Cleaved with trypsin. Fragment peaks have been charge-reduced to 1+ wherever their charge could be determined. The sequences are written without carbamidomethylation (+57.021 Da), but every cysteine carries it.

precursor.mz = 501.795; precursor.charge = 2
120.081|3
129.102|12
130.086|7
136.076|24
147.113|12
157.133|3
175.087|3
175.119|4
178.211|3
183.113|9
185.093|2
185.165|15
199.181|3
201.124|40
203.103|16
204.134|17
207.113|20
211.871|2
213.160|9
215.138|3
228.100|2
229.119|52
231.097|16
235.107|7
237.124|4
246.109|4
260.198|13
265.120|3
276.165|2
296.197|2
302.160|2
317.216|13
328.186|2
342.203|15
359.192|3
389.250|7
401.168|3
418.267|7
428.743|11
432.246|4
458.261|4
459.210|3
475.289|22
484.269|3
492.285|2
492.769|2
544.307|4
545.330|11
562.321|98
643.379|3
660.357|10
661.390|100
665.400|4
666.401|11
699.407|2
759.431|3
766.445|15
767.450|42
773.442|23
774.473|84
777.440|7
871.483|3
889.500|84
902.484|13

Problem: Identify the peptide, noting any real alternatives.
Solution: IDIVSGTLGK
P(correct): 99%

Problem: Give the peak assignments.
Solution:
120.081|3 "?"
129.102|12 "y1-H2O"
130.086|7 "y1-NH3"
136.076|24 "?"
147.113|12 "y1"
157.133|3 "?"
175.087|3 "?"
175.119|4 "?"
178.211|3 "?"
183.113|9 "?"
185.093|2 "?"
185.165|15 "int. IV-CO"
199.181|3 "?"
201.124|40 "a2"
203.103|16 "?"
204.134|17 "y2"
207.113|20 "?"
211.871|2 "?"
213.160|9 "int. IV"
215.138|3 "int. TL"
228.100|2 "int. SGT-H2O"
229.119|52 "b2"
231.097|16 "?"
235.107|7 "?"
237.124|4 "?"
246.109|4 "int. SGT"
260.198|13 "?"
265.120|3 "?"
276.165|2 "?"
296.197|2 "?"
302.160|2 "?"
317.216|13 "y3"
328.186|2 "int. DIV"
342.203|15 "b3"
359.192|3 "int. SGTL"
389.250|7 "?"
401.168|3 "?"
418.267|7 "y4"
428.743|11 "?"
432.246|4 "?"
458.261|4 "y5-NH3"
459.210|3 "?"
475.289|22 "y5"
484.269|3 "?"
492.285|2 "?"
492.769|2 "?"
544.307|4 "y6-H2O"
545.330|11 "?"
562.321|98 "y6"
643.379|3 "y7-H2O"
660.357|10 "?"
661.390|100 "y7"
665.400|4 "?"
666.401|11 "?"
699.407|2 "?"
759.431|3 "?"
766.445|15 "?"
767.450|42 "?"
773.442|23 "?"
774.473|84 "y8"
777.440|7 "?"
871.483|3 "y9-H2O"
889.500|84 "y9"
902.484|13 "?"

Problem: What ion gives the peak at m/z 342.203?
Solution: At m/z 342.203 the ion is b3, which denotes the first 3 residues (IDI), charge 1+.

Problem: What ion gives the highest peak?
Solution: The m/z 661.390 peak is y7, meaning the last 7 residues (VSGTLGK), charge 1+.